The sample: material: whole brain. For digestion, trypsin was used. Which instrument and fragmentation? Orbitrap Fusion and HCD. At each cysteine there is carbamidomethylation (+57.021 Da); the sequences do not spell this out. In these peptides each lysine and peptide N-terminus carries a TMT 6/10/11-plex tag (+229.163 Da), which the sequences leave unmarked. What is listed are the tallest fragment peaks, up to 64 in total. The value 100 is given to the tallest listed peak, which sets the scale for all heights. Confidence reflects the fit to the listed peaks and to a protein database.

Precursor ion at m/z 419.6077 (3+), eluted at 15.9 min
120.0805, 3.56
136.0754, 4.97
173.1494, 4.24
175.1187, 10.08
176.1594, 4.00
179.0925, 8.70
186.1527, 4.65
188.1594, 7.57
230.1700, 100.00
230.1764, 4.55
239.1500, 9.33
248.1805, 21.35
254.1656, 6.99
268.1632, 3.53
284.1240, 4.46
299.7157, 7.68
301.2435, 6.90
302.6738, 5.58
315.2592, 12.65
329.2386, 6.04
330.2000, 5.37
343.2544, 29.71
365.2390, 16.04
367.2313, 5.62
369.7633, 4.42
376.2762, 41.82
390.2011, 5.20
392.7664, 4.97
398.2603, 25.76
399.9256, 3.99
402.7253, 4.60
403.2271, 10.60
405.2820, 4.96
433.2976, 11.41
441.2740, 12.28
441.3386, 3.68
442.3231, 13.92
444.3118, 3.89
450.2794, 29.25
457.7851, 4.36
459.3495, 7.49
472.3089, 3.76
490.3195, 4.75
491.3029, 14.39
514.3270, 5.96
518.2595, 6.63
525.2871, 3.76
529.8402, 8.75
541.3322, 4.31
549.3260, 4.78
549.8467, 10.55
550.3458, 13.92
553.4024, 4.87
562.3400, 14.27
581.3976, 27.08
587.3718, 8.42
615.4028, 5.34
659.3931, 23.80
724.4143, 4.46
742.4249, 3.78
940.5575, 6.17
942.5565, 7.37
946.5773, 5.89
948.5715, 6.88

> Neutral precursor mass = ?
1255.801 Da = 3 × (m/z − 1.00728).

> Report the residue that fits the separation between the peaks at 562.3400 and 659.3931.
The step is 97.0531; proline (P) has residue mass 97.0528 and matches it.

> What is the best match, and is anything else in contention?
{"IVRPADK": 0.99}

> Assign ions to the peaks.
230.1700 tag ion | 284.1240 PAD internal | 299.7157 b3++ | 315.2592 a1 | 330.2000 y4++ | 343.2544 b1 | 376.2762 y1 | 441.2740 b6++ | 442.3231 b2 | 457.7851 y6++ | 491.3029 y2 | 562.3400 y3 | 581.3976 b3-NH3 | 659.3931 y4

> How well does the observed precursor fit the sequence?
Computed m/z 419.6079, giving -0.4 ppm error.

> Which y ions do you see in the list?
y1, y2, y3, y4 and y6.

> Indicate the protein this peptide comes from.
AT-rich interactive domain-containing protein 4B (Arid4b, Q9JKB5), residues 537 to 543.